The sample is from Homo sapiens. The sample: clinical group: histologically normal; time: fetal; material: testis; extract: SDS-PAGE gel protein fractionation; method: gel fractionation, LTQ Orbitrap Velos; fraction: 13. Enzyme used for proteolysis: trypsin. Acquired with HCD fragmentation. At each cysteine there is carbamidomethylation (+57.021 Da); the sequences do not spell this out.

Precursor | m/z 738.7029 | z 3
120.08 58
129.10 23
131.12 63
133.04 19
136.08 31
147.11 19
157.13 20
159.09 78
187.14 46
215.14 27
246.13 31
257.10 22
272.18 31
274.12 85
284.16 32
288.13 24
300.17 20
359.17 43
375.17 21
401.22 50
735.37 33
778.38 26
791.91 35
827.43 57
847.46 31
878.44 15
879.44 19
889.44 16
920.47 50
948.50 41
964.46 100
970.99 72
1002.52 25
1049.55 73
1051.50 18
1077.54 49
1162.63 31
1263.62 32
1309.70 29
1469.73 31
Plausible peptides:
* LCTWAICFLTTSEEVQKK, probability 99%
Formula: C98H156N24O30S2 | Theoretical neutral mass: 2213.0861 Da | Precursor mass error: +0.4 ppm | Explained intensity: 63% | Bonds covered: 11 of 17 | Precursor neutral mass: 2213.087 Da | Residues whose order the peaks leave open: L1-C2, S12-K17
Peak labels:
147.11  y1 +K
847.46  y7
948.50  y8 +T
1049.55  y9 +T
1162.63  y10 +L
1309.70  y11 +F
1469.73  y12 +C
735.37  y12(2+)
791.91  y13(2+) +I
827.43  y14(2+) +A
920.47  y15(2+) +W
970.99  y16(2+) +T
274.12  b2 +LC
375.17  b3 +T
129.10  y1-18
246.13  a2
187.14  LT-28 internal
215.14  LT internal
288.13  TW internal
359.17  TWA internal
120.08  imm(F)
133.04  imm(C(cam))
159.09  imm(W)